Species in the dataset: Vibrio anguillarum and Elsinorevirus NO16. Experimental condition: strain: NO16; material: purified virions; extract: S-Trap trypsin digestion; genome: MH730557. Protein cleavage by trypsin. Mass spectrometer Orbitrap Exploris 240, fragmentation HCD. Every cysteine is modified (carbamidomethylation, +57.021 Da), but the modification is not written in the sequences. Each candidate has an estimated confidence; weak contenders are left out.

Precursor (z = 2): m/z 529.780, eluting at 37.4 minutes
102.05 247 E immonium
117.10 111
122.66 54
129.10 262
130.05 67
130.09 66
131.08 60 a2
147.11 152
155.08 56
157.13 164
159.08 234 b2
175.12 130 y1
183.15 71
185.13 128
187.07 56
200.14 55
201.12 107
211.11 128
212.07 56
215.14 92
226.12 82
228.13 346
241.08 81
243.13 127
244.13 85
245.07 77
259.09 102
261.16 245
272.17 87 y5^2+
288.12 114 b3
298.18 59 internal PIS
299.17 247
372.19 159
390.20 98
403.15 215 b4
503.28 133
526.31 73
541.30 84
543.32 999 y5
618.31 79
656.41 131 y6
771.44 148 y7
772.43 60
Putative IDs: {"TGEDIPISAR": "98%"}
Molecular formula: C44H75N13O17 | Calculated mass: 1057.5404 Da | Cleavages seen: 5 of 9 | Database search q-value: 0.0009 | From protein: Integration host factor subunit alpha (ihfA, A0A191W4G3) | Protein's organism: Vibrio anguillarum